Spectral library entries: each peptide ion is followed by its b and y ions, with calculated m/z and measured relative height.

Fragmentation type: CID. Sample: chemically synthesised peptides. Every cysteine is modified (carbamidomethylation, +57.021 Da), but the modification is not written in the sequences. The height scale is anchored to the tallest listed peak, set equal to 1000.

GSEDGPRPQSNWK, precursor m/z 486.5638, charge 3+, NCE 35
m/z=145.061 | intensity=42 | ion=b2
m/z=147.113 | intensity=6 | ion=y1
m/z=224.121 | intensity=4 | ion=y3++
m/z=274.103 | intensity=102 | ion=b3
m/z=350.156 | intensity=43 | ion=b7++
m/z=380.193 | intensity=68 | ion=y6++
m/z=389.130 | intensity=106 | ion=b4
m/z=398.683 | intensity=25 | ion=b8++
m/z=446.152 | intensity=86 | ion=b5
m/z=447.235 | intensity=22 | ion=y3
m/z=458.243 | intensity=35 | ion=y7++
m/z=462.712 | intensity=29 | ion=b9++
m/z=506.770 | intensity=510 | ion=y8++
m/z=534.267 | intensity=28 | ion=y4
m/z=535.281 | intensity=510 | ion=y9++
m/z=543.205 | intensity=20 | ion=b6
m/z=563.250 | intensity=9 | ion=b11++
m/z=592.794 | intensity=554 | ion=y10++
m/z=656.289 | intensity=64 | ion=b12++
m/z=657.315 | intensity=1000 | ion=y11++
m/z=662.326 | intensity=8 | ion=y5
m/z=699.306 | intensity=21 | ion=b7
m/z=759.378 | intensity=33 | ion=y6
m/z=796.358 | intensity=4 | ion=b8
m/z=915.480 | intensity=1 | ion=y7
m/z=924.417 | intensity=1 | ion=b9

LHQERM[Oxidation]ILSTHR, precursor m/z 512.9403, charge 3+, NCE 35
m/z=175.119 | intensity=47 | ion=y1
m/z=190.108 | intensity=14 | ion=b3++
m/z=207.116 | intensity=13 | ion=y3++
m/z=251.150 | intensity=253 | ion=b2
m/z=307.174 | intensity=3 | ion=y5++
m/z=312.178 | intensity=19 | ion=y2
m/z=332.680 | intensity=19 | ion=b5++
m/z=363.716 | intensity=11 | ion=y6++
m/z=379.209 | intensity=44 | ion=b3
m/z=406.198 | intensity=48 | ion=b6++
m/z=413.226 | intensity=24 | ion=y3
m/z=437.234 | intensity=12 | ion=y7++
m/z=462.740 | intensity=170 | ion=b7++
m/z=500.258 | intensity=259 | ion=y4
m/z=508.251 | intensity=3 | ion=b4
m/z=515.285 | intensity=1 | ion=y8++
m/z=519.282 | intensity=10 | ion=b8++
m/z=562.798 | intensity=30 | ion=b9++
m/z=579.806 | intensity=63 | ion=y9++
m/z=613.322 | intensity=137 | ion=b10++
m/z=613.342 | intensity=137 | ion=y5
m/z=643.835 | intensity=1000 | ion=y10++
m/z=664.353 | intensity=11 | ion=b5
m/z=681.851 | intensity=39 | ion=b11++
m/z=712.365 | intensity=41 | ion=y11++
m/z=726.426 | intensity=17 | ion=y6
m/z=811.388 | intensity=5 | ion=b6
m/z=873.461 | intensity=6 | ion=y7
m/z=924.472 | intensity=9 | ion=b7
m/z=1037.556 | intensity=3 | ion=b8
m/z=1158.605 | intensity=3 | ion=y9

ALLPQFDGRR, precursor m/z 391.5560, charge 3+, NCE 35
m/z=175.119 | intensity=2 | ion=y1
m/z=185.128 | intensity=141 | ion=b2
m/z=194.624 | intensity=18 | ion=y3++
m/z=298.213 | intensity=101 | ion=b3
m/z=325.672 | intensity=2 | ion=y5++
m/z=438.228 | intensity=846 | ion=y7++
m/z=494.770 | intensity=1000 | ion=y8++
m/z=499.775 | intensity=1 | ion=b9++
m/z=503.268 | intensity=1 | ion=y4
m/z=523.324 | intensity=2 | ion=b5
m/z=551.312 | intensity=29 | ion=y9++
m/z=650.337 | intensity=1 | ion=y5
m/z=670.392 | intensity=2 | ion=b6
m/z=778.395 | intensity=1 | ion=y6
m/z=785.419 | intensity=3 | ion=b7